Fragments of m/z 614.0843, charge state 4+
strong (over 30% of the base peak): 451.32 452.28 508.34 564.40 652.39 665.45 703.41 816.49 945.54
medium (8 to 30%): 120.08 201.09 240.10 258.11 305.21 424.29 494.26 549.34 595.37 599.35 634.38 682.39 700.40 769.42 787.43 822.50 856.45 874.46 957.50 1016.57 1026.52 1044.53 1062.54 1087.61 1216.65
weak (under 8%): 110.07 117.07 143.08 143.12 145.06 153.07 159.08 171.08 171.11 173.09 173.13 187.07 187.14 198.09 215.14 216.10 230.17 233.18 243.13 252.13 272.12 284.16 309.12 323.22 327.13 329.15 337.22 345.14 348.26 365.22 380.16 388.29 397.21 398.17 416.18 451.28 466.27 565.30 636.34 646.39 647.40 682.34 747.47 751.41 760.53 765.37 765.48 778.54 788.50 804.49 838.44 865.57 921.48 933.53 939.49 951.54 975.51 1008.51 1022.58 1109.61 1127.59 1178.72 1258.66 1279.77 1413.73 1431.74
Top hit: [TMTpro]-FPPGLEAAEQSAEGLGSGK[TMTpro] 99%
PTMs: a TMTpro tag on the N-terminus and a TMTpro tag on K19
Calculated monoisotopic mass: 2452.3095 Da
Precursor mass error: -0.6 ppm
Matched intensity: 70%
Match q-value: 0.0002
Fragment assignments: 451.32: y1, 508.34: y2, 595.37: y3, 652.39: y4, 765.48: y5, 822.50: y6, 951.54: y7, 1022.58: y8, 1109.61: y9, 452.28: b1, 549.34: b2, 646.39: b3, 703.41: b4, 816.49: b5, 945.54: b6, 1016.57: b7, 1087.61: b8, 1216.65: b9, 1431.74: b11, 634.38: y4-H2O, 747.47: y5-H2O, 804.49: y6-H2O, 933.53: y7-H2O, 1413.73: b11-H2O, 424.29: a1, 788.50: a5, 117.07: int. GS-CO, 143.08: int. AA, 143.12: int. GL-CO, 145.06: int. GS, 159.08: int. SA, 171.11: int. GL, 173.09: int. EA-CO, 187.07: int. EG, 198.09: int. QS-H2O, 201.09: int. EA, 215.14: int. LE-CO, 216.10: int. QS, 240.10: int. EQ-H2O, 243.13: int. LE, 252.13: int. PPG, 258.11: int. EQ, 272.12: int. EAA, 327.13: int. EQS-H2O, 329.15: int. AEQ, 345.14: int. EQS, 365.22: int. PPGL, 397.21: int. PGLE, 416.18: int. AEQS, 494.26: int. PPGLE, 565.30: int. PPGLEA, 120.08: immonium F, 305.21: intact tag

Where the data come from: Species of origin: Rattus norvegicus. Experimental condition: material: hippocampus; time: young adult (8 weeks old at start); tmt mix: ethanol gavage and water gavage rats; fraction: 24. Digestion was done with trypsin. The data come from Q Exactive HF.